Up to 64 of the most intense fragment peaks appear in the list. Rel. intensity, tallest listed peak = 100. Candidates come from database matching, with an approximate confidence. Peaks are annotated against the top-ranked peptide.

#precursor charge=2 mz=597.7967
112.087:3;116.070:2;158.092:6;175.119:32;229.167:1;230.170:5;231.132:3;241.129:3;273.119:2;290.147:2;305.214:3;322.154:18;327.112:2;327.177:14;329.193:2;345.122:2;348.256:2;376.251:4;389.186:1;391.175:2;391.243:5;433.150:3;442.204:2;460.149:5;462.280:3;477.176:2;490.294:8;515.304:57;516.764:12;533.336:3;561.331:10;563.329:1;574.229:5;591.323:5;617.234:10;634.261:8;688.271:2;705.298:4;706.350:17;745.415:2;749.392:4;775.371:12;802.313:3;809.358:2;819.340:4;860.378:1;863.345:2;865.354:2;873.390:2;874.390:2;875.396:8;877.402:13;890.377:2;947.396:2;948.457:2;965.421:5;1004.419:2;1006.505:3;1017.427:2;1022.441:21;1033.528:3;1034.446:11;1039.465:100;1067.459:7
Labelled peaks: y1 (175.119), y2 (290.147), y5 (634.261), y6 (705.298), y7 (819.340), b1 (376.251), b2 (490.294), b3 (561.331), b5 (745.415), y1-NH3 (158.092), y2-NH3 (273.119), y3-NH3 (433.150), y5-NH3 (617.234), y6-NH3 (688.271), y7-NH3 (802.313), a1 (348.256), a3 (533.336), internal PSC(+57.02)-H2O (327.112), internal PSC(+57.02) (345.122), internal PSC(+57.02)D (460.149), Imm-R-NH3 (112.087), cleaved tag (305.214)
ID: (+304.21)-ANAPSC(+57.02)DR - secure
Modified residues: a TMTpro tag on the N-terminus and carbamidomethylation on C6 | Error: +0.4 ppm | Matched intensity: 25% | From protein: Unconventional myosin-XVIIIa (Myo18a, Q9JMH9) | Taxon: Mus musculus | Neutral mass: 1193.579 Da | Order not shown by the fragments: P4-S5

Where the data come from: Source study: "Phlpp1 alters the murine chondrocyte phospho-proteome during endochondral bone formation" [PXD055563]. This sample is of Mus musculus origin. The study asks whether the phosphatases Phlpp1 and Phlpp2 regulate endochondral ossification and how their loss changes chondrocyte signaling. Chondrocytes from wild type, Phlpp1-/-, Phlpp2-/- and Phlpp1/2 double knockout mice were profiled by TMTpro-multiplexed total and phospho-proteomics, alongside transcriptomics. Sample details: material: chondrocytes; extract: total protein (unenriched); fraction: 03. The peptides come from proteins digested with trypsin. Tandem mass spectra were obtained on Orbitrap Fusion Lumos.